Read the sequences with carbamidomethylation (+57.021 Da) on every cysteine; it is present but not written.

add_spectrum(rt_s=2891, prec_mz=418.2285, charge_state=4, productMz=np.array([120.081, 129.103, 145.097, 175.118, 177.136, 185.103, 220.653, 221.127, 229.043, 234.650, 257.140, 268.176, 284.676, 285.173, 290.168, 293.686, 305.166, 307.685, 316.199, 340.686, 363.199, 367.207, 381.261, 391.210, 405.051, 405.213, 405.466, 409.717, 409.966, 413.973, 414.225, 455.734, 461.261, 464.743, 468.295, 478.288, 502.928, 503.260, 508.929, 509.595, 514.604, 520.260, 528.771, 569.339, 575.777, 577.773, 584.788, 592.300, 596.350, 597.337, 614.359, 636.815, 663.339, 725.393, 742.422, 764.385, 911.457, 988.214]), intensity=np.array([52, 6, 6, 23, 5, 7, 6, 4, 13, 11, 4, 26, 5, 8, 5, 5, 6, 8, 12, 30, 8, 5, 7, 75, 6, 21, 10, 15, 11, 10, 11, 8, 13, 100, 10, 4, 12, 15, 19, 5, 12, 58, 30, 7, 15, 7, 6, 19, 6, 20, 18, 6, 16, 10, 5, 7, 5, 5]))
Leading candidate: KRISEQFTAMFRR (0.99)
PTMs: none; Precursor error: -2.0 ppm; Explained intensity: 72%; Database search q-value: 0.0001; Observed mass: 1668.885 Da; Residues the ladder does not order: R2-I3, S4-E5, F11-R12
Labelled peaks:
| m/z | ion |
|---|---|
| 120.081 | imm. F |
| 175.118 | y1 |
| 234.650 | b4-NH3++ |
| 268.176 | b2-NH3 |
| 305.166 | y4++ |
| 307.685 | b5++ |
| 340.686 | y5++ |
| 363.199 | b6-NH3++ |
| 381.261 | b3-NH3 |
| 391.210 | y6++ |
| 413.973 | p-NH3++++ |
| 414.225 | p-NH3++++ M+1 |
| 455.734 | y7-H2O++ |
| 461.261 | y3-NH3 |
| 464.743 | y7++ |
| 468.295 | b4-NH3 |
| 478.288 | y3 |
| 514.604 | y12+++ |
| 520.260 | y8-NH3++ |
| 528.771 | y8++ |
| 584.788 | y9-NH3++ |
| 592.300 | y4-NH3 |
| 596.350 | b5-H2O |
| 597.337 | b5-NH3 |
| 614.359 | b5 |
| 636.815 | y10++ |
| 663.339 | y5-NH3 |
| 725.393 | b6-NH3 |
| 742.422 | b6 |
| 764.385 | y6-NH3 |
| 911.457 | y7-NH3 |

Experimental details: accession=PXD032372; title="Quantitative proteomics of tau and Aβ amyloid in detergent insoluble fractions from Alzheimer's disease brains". The sample material stems from Homo sapiens. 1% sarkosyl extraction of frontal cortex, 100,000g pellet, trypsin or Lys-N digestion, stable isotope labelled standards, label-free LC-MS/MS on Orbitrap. The sample: material: frontal cortex; clinical group: Alzheimer's disease. The peptides come from proteins digested with Lys-N. Spectra were acquired by HCD fragmentation; the instrument was Orbitrap Eclipse.